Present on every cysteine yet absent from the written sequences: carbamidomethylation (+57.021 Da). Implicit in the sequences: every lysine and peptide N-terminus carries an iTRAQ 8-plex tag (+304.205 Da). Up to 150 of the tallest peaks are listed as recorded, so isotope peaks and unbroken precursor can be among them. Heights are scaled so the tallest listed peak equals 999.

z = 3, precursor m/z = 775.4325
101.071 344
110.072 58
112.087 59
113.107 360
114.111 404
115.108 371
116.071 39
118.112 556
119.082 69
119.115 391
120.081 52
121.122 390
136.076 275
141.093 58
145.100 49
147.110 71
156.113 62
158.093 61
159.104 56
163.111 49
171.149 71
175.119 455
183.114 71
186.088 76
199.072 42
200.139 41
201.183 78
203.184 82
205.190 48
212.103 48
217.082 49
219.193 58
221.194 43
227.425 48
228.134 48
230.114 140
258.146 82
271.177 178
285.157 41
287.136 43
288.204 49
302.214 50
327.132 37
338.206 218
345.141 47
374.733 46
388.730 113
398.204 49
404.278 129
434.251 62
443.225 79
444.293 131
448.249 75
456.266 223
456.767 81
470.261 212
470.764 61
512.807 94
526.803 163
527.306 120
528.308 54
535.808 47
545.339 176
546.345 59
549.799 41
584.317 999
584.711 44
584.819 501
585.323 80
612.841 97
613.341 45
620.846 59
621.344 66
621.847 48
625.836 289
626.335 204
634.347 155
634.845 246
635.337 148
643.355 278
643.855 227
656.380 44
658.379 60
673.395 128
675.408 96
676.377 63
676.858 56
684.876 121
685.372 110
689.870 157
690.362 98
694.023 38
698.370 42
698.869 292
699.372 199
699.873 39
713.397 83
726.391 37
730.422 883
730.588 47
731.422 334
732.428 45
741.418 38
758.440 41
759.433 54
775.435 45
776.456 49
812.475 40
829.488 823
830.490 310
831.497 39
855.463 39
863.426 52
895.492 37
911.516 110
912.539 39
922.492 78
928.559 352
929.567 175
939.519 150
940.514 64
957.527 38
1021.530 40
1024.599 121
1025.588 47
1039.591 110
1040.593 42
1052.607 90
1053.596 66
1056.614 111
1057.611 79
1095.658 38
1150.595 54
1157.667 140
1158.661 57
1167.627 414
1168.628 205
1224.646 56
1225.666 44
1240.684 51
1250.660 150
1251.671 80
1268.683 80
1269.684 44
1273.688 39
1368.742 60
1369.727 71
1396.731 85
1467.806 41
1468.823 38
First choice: VRDTYLDTQVVGQTGVIR
Match confidence: confident
Mods: only the fixed ones
Monoisotopic mass: 2323.2803 Da
Precursor error: -2.0 ppm
Intensity explained: 79%
Bonds covered: 15 of 17
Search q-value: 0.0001
Measured neutral mass: 2323.276 Da
Annotation:
- imm Q, 101.071
- imm R-NH3, 112.087
- tag reporter, 113.107
- tag reporter, 114.111
- tag reporter, 115.108
- tag reporter, 118.112
- tag reporter, 119.115
- tag reporter, 121.122
- imm Y, 136.076
- y1-NH3+, 158.093
- y1+, 175.119
- int(GQ), 186.088
- int(DT-H2O), 199.072
- int(QV-CO), 200.139
- int(TQ-H2O), 212.103
- int(DT), 217.082
- int(QV), 228.134
- int(TQ), 230.114
- int(TGV), 258.146
- y2-NH3+, 271.177
- int(VGQ), 285.157
- int(GQT), 287.136
- y2+, 288.204
- int(DTQ-H2O), 327.132
- b3++, 338.206
- int(DTQ), 345.141
- b4++, 388.730
- b1+, 404.278
- y4+, 444.293
- y9-NH3++, 456.266
- y9-NH3++ isotope, 456.767
- b5++, 470.261
- b5++ isotope, 470.764
- b6++, 526.803
- b6++ isotope, 527.306
- y5+, 545.339
- y5+ isotope, 546.345
- b7++, 584.317
- b7++ isotope, 584.819
- b7++ 2nd isotope, 585.323
- b8-H2O++, 625.836
- b8-H2O++ isotope, 626.335
- b8++, 634.845
- y6-NH3+, 656.380
- b3-NH3+, 658.379
- y6+, 673.395
- b3+, 675.408
- y13-NH3++, 684.876
- y13-NH3++ isotope, 685.372
- b9-H2O++, 689.870
- b9-NH3++, 690.362
- b9++, 698.869
- b9++ isotope, 699.372
- b9++ 2nd isotope, 699.873
- y7-NH3+, 713.397
- y7+, 730.422
- y7+ isotope, 731.422
- y7+ 2nd isotope, 732.428
- b4-H2O+, 758.440
- b4-NH3+, 759.433
- precursor+++, 775.435
- y8-NH3+, 812.475
- y8+, 829.488
- y8+ isotope, 830.490
- y8+ 2nd isotope, 831.497
- y9-NH3+, 911.516
- b5-NH3+, 922.492
- y9+, 928.559
- y9+ isotope, 929.567
- b5+, 939.519
- b5+ isotope, 940.514
- y10-NH3+, 1039.591
- y10-NH3+ isotope, 1040.593
- b6+, 1052.607
- y10+, 1056.614
- y10+ isotope, 1057.611
- b7-NH3+, 1150.595
- y11+, 1157.667
- y11+ isotope, 1158.661
- b7+, 1167.627
- b7+ isotope, 1168.628
- a8+, 1240.684
- b8-H2O+, 1250.660
- b8-H2O+ isotope, 1251.671
- b8+, 1268.683
- b8+ isotope, 1269.684
- y13-NH3+, 1368.742
- b9+, 1396.731

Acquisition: Organism of origin: Capra hircus. Recorded for this sample: strain: Anhui white goat; material: ovary; itraq mix: prepubertal and pubertal ovaries. For digestion, trypsin was used. Recorded on Q Exactive HF.